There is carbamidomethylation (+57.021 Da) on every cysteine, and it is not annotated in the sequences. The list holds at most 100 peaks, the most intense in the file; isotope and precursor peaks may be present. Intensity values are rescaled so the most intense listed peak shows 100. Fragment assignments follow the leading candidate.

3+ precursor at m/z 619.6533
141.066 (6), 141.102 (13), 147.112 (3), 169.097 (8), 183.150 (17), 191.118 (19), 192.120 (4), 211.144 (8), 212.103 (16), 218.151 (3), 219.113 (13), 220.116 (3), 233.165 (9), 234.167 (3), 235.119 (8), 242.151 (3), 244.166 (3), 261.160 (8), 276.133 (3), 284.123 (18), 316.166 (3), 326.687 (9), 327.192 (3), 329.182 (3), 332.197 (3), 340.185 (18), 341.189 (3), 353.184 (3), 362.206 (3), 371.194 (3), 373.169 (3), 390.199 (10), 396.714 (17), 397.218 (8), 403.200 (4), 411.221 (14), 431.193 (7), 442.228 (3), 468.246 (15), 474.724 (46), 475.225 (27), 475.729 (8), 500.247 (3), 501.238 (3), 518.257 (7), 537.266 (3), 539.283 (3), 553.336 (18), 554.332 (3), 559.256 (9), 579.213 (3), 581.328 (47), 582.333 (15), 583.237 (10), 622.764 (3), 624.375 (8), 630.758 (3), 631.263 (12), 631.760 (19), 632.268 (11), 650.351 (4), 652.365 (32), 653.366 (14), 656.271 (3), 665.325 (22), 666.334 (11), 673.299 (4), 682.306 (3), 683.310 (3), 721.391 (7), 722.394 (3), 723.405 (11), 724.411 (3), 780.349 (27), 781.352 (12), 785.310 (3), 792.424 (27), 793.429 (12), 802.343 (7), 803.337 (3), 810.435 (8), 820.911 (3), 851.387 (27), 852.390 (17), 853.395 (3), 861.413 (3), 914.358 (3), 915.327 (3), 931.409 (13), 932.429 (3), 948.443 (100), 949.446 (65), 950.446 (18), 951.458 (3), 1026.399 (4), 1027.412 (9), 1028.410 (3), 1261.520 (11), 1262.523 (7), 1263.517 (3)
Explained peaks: y1 +K = 147.112, y3 +NE = 390.199, y4 +Q = 518.257, y5 +F = 665.325, y6 +D = 780.349, y7 +A = 851.387, y8 +P = 948.443, y8^2 = 474.724, b2 +PI = 211.144, b3 +E = 340.185, b4 +A = 411.221, b5 +G = 468.246, b6 +L = 581.328, b7 +A = 652.365, b8 +A = 723.405, b9 +S = 810.435, y3-NH3 = 373.169, y4-H2O = 500.247, y8-NH3 = 931.409, y10-NH3^2 = 559.256, b9-H2O = 792.424, a2 = 183.150, a6 = 553.336, a7 = 624.375, internal PA-CO = 141.102, internal PA = 169.097, internal AGL = 242.151, internal FQ = 276.133, internal PAD = 284.123, internal AASV = 329.182, internal IEAG = 371.194, internal PADF = 431.193, b3 13C = 341.189, y8^2 13C = 475.225, y8^2 13C2 = 475.729, b6 13C = 582.333, b7 13C = 653.366, y5 13C = 666.334, b8 13C = 724.411, y6 13C = 781.352, b9-H2O 13C = 793.429, y7 13C = 852.390, y7 13C2 = 853.395, y8 13C = 949.446, y8 13C2 = 950.446, y8 13C3 = 951.458
Top hit: PIEAGLAASVPADFQNEK
Estimated probability: 99%
Competing matches: -
Theoretical neutral mass: 1855.9316 Da
Precursor mass error: +3.5 ppm
Observed mass: 1855.938 Da
Residues the ladder does not order: P1-I2, N16-E17

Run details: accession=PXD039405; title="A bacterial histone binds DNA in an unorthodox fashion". Sample details: organism: Bdellovibrio bacteriovorus; material: cells; extract: whole cell extract; method: Q Exactive, HCD, 120 min gradient. Proteins were digested with trypsin. Fragment ions were generated by HCD.